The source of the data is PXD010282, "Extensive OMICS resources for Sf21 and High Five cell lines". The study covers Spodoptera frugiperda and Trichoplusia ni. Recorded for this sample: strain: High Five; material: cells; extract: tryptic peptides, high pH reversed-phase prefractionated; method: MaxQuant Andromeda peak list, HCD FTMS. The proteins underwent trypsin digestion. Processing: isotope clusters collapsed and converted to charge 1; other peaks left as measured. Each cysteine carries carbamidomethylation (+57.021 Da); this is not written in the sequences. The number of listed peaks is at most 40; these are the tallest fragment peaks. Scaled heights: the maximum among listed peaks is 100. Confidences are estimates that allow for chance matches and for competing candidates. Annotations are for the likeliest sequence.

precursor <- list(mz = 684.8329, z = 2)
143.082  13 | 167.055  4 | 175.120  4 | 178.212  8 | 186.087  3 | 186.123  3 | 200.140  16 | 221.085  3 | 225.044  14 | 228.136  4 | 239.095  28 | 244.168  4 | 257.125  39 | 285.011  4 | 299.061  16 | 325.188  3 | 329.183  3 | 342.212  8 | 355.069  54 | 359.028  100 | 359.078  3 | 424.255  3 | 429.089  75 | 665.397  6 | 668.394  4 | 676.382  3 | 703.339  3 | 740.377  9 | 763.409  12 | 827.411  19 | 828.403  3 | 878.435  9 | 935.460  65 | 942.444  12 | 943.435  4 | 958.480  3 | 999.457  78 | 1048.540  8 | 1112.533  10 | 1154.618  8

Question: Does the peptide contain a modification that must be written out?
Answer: Yes (oxidation on M10).

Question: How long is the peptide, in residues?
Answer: Length: 13 residues.

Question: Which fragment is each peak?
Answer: 999.457 (y9), 935.460 (y9-CH4SO), 257.125 (b3), 827.411 (y7), 143.082 (b2), 942.444 (y8), 763.409 (y7-CH4SO), 1112.533 (y10), 740.377 (y6), 878.435 (y8-CH4SO), 1048.540 (y10-CH4SO), 175.120 (y1), 676.382 (y6-CH4SO)

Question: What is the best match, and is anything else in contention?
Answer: AANIGDSGYM[+15.9949]VVR
Chance of being right: 0.99

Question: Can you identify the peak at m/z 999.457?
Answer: Peak m/z 999.457 -> y9: the last 9 residues (GDSGYMVVR), charge 1+.

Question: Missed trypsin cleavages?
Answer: Missed sites: 0.

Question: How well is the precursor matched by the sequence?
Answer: Referenced to the computed m/z of 684.8325, the error is +0.7 ppm.

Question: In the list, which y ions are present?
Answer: y1, y6, y7, y8, y9 and y10.